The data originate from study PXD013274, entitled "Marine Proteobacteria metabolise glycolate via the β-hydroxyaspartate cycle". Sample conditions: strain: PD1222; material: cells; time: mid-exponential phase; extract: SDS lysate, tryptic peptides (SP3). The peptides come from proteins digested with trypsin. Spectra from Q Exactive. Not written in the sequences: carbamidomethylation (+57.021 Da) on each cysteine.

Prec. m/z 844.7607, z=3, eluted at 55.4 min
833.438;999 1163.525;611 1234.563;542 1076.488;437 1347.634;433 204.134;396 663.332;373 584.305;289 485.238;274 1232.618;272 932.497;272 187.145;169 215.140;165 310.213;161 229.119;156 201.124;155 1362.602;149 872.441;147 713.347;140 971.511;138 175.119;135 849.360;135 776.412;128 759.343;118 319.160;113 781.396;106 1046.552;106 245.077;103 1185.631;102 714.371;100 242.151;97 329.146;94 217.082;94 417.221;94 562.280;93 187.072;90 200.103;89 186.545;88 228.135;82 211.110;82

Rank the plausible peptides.
VEKDEISAVTIDGENVGITDKDGK, 0.99

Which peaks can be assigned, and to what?
204.13 is y2; 319.16 is y3; 562.28 is y5; 663.33 is y6; 776.41 is y7; 833.44 is y8; 417.22 is y8++; 932.50 is y9; 1046.55 is y10; 1232.62 is y12; 1347.63 is y13; 781.40 is y15++; 229.12 is b2; 714.37 is b6; 872.44 is b8; 971.51 is b9; 1185.63 is b11; 211.11 is b2-H2O; 584.31 is b11-H2O++; 201.12 is a2; 187.07 is internal GE; 217.08 is internal TD; 245.08 is internal DE
Likely interfering peptide: ITIQASGGLSDDEIDR/2 at m/z 845.42, with 175.12 is y1; 215.14 is b2; 849.36 is y7; 1076.49 is y10; 1163.53 is y11; 1234.56 is y12